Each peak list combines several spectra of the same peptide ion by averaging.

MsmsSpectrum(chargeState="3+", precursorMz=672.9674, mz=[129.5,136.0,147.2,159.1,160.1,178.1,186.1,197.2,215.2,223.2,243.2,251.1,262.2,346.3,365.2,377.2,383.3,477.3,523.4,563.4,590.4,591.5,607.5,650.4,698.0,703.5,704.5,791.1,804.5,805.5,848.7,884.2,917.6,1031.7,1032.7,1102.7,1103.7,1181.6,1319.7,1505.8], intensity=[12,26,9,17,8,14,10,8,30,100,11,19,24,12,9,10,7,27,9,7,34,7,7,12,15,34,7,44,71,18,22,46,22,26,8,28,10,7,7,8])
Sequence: SYADWGRPTWFSWDDK
Estimated confidence: 0.99
Modifications: none | Chemical formula: C95H121N23O27 | Calculated mass: 2015.8802 Da | Matched intensity: 46% | Bond coverage: 10 of 15
Fragment annotation:
136.0 Y immonium
147.2 y_1
159.1 W immonium
223.2 a_2
251.1 b_2
262.2 y_2
377.2 y_3
563.4 y_4
650.4 y_5
698.0 y_11++
791.1 y_12++
848.7 y_13++
884.2 y_14++
1181.6 y_9
1319.7 y_10-H2O

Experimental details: The sample was sourced from Zea mays. These are HCD spectra. Fragment m/z values are accurate only to about 0.5.